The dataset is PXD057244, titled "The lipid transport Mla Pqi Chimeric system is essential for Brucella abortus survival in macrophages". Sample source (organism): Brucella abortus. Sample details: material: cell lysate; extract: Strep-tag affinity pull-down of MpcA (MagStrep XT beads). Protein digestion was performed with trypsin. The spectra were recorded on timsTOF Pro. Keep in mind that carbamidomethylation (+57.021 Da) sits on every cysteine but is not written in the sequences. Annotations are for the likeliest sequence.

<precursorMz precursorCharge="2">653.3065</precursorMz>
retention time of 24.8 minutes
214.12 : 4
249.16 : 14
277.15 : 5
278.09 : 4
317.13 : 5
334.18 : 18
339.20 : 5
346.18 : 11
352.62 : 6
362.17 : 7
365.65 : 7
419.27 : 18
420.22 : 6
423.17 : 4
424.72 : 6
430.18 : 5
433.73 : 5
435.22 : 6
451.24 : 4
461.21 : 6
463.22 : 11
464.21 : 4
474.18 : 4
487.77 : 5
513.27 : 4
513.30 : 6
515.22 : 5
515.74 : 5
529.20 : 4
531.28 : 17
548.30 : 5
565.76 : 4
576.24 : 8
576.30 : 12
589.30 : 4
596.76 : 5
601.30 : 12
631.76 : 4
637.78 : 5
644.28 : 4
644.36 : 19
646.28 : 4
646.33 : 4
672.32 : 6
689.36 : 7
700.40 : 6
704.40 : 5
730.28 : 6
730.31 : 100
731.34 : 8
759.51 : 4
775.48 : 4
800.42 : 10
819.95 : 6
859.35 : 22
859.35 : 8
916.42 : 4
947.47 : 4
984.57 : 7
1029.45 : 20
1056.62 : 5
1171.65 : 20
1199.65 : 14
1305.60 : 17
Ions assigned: 346.18 -> y3 +GNR, 461.21 -> y4 +D, 576.24 -> y5 +N[+0.9840], 317.13 -> y6++ +G, 730.31 -> y7 +P, 365.65 -> y7++, 859.35 -> y8 +E, 430.18 -> y8++, 1029.45 -> y10 +GI, 596.76 -> y11++ +Y, 277.15 -> b2 +IY, 334.18 -> b3 +G, 576.30 -> b5 +IE, 249.16 -> a2, 548.30 -> a5, 1305.60 -> parent
Putative peptide: IYGIEPGN[+0.9840]DGNR
Estimated probability: 98%
PTMs: deamidation on N8; Formula: C55H84N16O21; Bond coverage: 9 of 11; Order taken from the database: G10-R12